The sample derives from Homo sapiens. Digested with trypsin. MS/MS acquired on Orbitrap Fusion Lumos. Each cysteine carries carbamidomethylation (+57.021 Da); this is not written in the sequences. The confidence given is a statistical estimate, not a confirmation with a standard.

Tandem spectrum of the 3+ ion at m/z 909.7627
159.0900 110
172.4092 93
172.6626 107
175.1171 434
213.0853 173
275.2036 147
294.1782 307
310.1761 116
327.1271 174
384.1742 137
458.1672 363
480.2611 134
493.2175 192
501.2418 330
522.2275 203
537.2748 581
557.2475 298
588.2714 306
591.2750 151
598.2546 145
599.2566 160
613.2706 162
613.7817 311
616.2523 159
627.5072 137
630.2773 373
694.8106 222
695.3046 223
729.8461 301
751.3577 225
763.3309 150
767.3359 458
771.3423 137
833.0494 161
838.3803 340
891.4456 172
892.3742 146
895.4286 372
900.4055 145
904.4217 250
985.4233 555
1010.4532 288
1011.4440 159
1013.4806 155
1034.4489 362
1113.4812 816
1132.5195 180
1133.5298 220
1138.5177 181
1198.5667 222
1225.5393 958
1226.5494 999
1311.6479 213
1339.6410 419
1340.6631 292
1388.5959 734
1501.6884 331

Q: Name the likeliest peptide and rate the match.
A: VDERPCIDQLLYSQDKHEYYR (99%)

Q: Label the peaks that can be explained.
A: 175.1171 y1 | 327.1271 int. YY | 384.1742 y5²⁺ | 493.2175 b8²⁺ | 501.2418 y3 | 557.2475 b9²⁺ | 613.2706 y9²⁺ | 613.7817 b10²⁺ | 630.2773 y4 | 694.8106 y10²⁺ | 751.3577 y11²⁺ | 767.3359 y5 | 895.4286 y6 | 985.4233 b8 | 1010.4532 y7 | 1113.4812 b9 | 1138.5177 y8 | 1198.5667 a10 | 1225.5393 y9 | 1226.5494 b10 | 1311.6479 a11 | 1339.6410 b11 | 1388.5959 y10 | 1501.6884 y11

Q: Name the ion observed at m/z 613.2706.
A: m/z 613.2706 is due to y9²⁺, that is, the last 9 residues (SQDKHEYYR), charge 2+.

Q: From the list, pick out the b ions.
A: b8, b9, b10 and b11.

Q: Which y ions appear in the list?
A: y1, y3, y4, y5, y6, y7, y8, y9, y10 and y11.